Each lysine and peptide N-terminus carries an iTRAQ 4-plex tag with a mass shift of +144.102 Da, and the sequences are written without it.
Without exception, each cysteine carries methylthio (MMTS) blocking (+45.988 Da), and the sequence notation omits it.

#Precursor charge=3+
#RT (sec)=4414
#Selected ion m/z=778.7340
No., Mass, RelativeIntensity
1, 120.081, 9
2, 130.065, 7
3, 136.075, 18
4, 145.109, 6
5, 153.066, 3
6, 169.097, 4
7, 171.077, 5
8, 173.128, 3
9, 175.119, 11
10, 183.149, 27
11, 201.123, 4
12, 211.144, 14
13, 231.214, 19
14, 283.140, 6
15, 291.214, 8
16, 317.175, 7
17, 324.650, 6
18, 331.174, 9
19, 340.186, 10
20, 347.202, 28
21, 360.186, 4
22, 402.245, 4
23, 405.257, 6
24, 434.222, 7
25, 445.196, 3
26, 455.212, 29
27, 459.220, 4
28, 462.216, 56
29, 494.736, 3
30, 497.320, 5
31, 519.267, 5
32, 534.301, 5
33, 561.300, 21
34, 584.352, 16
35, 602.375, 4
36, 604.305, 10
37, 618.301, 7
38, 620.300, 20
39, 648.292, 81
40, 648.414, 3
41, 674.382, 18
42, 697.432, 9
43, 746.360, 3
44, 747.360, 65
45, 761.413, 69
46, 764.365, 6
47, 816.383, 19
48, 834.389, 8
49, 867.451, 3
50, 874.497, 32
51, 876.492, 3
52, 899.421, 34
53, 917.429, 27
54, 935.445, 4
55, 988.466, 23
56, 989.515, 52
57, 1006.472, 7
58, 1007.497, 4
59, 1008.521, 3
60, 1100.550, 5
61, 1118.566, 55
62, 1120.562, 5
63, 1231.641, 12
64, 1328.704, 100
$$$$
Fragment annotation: 145.11: intact tag, 169.10: int(AP), 173.13: int(IS-CO), 175.12: y_1, 183.15: int(PI-CO), 201.12: int(IS), 211.14: int(PI), 331.17: b_2, 340.19: int(PIE), 347.20: y_3, 434.22: a_3, 455.21: int(PIED), 462.22: b_3, 561.30: y_5, 620.30: a_4, 648.29: b_4, 674.38: y_6, 747.36: b_5, 761.41: y_7, 816.38: b_6-H2O, 834.39: b_6, 874.50: y_8, 917.43: b_7-H2O, 935.45: b_7, 988.47: b_8-H2O, 989.52: y_9, 1006.47: b_8, 1100.55: y_10-H2O, 1118.57: y_10, 1231.64: y_11, 1328.70: y_12
Candidate: DAMWVSTAPIEDISLVDATR, probability 0.99
Modified residues: only the fixed ones
Elemental formula: C99[13C]3H164N25[15N]O34S
Monoisotopic mass: 2333.1695 Da
Mass error: +4.6 ppm
Bond coverage: 16 of 19
Observed mass: 2333.180 Da
Order not fixed by the main ion series: D1-A2, V16-D17, A18-T19

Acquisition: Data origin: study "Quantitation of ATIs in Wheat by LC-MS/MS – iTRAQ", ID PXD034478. Species in the dataset: Triticum aestivum and Triticum turgidum subsp. durum. Sample conditions: material: wholemeal flour (grain); extract: total extractable protein (50% 1-propanol, Tris-HCl, DTT), tryptic peptides; itraq mix: control cultivar (114, 116) and ATI-silenced line (115, 117). The protease used was trypsin. Mass spectrometer: Q Exactive HF.